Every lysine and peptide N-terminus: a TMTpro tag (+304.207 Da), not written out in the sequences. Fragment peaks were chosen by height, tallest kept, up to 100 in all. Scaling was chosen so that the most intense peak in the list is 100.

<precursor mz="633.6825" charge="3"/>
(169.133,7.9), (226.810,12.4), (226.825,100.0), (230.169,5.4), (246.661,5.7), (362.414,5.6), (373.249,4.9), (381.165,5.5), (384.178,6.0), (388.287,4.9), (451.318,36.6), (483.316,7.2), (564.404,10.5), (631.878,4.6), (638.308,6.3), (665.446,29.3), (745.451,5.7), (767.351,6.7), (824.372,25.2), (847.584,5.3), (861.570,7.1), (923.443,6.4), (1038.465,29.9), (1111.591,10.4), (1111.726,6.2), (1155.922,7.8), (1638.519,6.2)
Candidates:
#1 W(diox)DEGVDPVTLK [0.90]
Chemical formula: C73[13C]14H137N15[15N]4O27
Monoisotopic mass: 1898.0282 Da
Intensity explained: 43%
Bond coverage: 8 of 10
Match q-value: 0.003
Taxon: Bdellovibrio bacteriovorus
Measured neutral mass: 1898.026 Da
Fragment assignments:
y1	451.318
y2	564.404
b2	638.308
y3	665.446
b3	767.351
b4	824.372
y5	861.570
b5	923.443
b6	1038.465

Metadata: Cleaved with trypsin. What were the spectra measured on? Orbitrap Fusion Lumos.